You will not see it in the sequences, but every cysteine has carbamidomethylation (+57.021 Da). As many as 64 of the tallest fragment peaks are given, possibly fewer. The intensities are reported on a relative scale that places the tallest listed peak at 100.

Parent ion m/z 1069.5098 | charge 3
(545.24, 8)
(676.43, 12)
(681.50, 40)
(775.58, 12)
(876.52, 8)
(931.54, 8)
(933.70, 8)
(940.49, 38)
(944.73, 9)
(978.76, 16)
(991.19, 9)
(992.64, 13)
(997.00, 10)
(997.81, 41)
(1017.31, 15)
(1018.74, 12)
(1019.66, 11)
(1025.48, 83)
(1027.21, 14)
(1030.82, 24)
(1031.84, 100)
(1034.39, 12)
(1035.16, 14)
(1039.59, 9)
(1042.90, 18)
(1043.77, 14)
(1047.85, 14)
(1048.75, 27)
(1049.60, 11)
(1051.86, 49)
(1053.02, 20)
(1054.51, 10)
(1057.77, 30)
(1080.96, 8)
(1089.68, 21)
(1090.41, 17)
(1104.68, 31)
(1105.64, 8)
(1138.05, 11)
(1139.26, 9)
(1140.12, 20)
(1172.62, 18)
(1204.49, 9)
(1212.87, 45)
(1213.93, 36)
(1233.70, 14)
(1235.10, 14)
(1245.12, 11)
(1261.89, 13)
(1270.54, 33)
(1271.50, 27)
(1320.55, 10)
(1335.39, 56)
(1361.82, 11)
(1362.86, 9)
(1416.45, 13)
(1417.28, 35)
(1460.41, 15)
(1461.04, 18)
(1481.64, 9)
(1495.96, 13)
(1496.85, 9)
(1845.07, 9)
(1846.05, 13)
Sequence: DTGTYEDFVEGLRVFDKEGN[+0.9840]GTVMGAELR (prob. 70%) / something unlisted (prob. 30%)
Observed mass: 3205.508 Da
Peak assignments: 545.24 = y5 | 676.43 = y6 | 775.58 = y7 | 876.52 = y8 | 933.70 = y9 | 940.49 = y17(2+) | 978.76 = y26(3+) or b17-17(2+) | 997.00 = y18(2+) | 1025.48 = y19(2+) | 1048.75 = y10 | 1049.60 = y10 isotope | 1051.86 = b18(2+) | 1090.41 = y20(2+) | 1212.87 = y22(2+) | 1270.54 = y23(2+) | 1335.39 = y24(2+) | 1460.41 = b27(2+) | 1495.96 = y27(2+)

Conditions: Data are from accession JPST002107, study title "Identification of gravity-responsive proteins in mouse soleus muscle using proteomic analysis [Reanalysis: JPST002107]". This sample is of Mus musculus origin. The proteins were cleaved with trypsin. Acquired on LTQ Orbitrap Elite with CID. Fragments were measured at unit resolution, so match them within 0.5 m/z.